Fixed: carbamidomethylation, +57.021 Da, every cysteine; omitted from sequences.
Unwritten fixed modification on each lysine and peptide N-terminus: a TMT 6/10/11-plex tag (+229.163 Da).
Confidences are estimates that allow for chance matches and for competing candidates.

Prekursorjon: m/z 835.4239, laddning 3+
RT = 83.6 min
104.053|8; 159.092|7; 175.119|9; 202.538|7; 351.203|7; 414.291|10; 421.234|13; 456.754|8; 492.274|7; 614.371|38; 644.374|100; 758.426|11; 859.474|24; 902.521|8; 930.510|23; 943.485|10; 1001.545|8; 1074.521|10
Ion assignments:
- 175.119: y(1)
- 644.374: y(6)
- 943.485: y(9)
- 1074.521: y(10)
- 414.291: b(2)
- 614.371: b(4)
- 758.426: b(6)
- 859.474: b(7)
- 930.510: b(8)
- 1001.545: b(9)
- 104.053: imm(M)
Rank 1: AIAESGTAAMNAIMSPDPLSTAR, probability 90%
PTMs: only the fixed ones; Precursor mass error: -4.6 ppm; Cleavages seen: 10 of 22; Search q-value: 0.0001; Source protein: Uncharacterized protein ces2b (ces2b, A0A8M9PZ17); Position in protein: 772-794

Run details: The sample was prepared from Danio rerio. Sample conditions: material: liver; time: 21 days exposure. Cleavage enzyme: trypsin. MS used: Q Exactive.